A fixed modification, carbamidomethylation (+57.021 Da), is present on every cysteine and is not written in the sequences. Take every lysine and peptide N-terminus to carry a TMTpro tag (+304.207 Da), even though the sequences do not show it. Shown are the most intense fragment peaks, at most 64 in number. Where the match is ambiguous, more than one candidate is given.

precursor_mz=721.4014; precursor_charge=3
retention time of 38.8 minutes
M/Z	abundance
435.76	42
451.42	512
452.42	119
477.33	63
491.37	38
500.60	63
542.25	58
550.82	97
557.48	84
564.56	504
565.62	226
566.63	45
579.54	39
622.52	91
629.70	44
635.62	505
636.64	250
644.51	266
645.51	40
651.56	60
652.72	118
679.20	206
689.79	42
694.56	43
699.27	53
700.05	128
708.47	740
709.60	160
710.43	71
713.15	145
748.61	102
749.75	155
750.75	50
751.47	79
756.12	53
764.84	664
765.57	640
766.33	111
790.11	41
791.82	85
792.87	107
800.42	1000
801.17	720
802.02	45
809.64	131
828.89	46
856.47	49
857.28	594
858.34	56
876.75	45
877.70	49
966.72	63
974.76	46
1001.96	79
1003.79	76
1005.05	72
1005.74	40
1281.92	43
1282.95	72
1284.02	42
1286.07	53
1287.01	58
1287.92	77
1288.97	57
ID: WHNQETGEQIAIK
How sure: 0.99
Lower-ranked matches: none in contention
PTMs: only the fixed ones
Molecular formula: C84[13C]14H154N22[15N]4O28
Calculated mass: 2161.1777 Da
Error: +2.2 ppm
Cleavages seen: 8 of 12
Source protein: Inhibitor of nuclear factor kappa-B kinase subunit beta (IKBKB, O14920)
Position in protein: 32-44
Organism: Homo sapiens
Observed mass: 2161.182 Da
Fragment assignments:
451.42: y1
452.42: y1 isotope
491.37: b1
550.82: b6^2+
564.56: y2
565.62: y2 isotope
579.54: b7^2+
635.62: y3
636.64: y3 isotope
748.61: y4
764.84: b10^2+
856.47: b12^2+
876.75: y5
1005.74: y6

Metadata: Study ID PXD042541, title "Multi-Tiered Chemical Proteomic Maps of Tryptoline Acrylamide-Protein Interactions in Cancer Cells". Sample origin: Homo sapiens. Conditions of this sample: strain: Ramos; material: cells. Proteolytic enzyme: trypsin. Precursors were fragmented using CID. The fragment scans are low resolution (about ±0.5 m/z).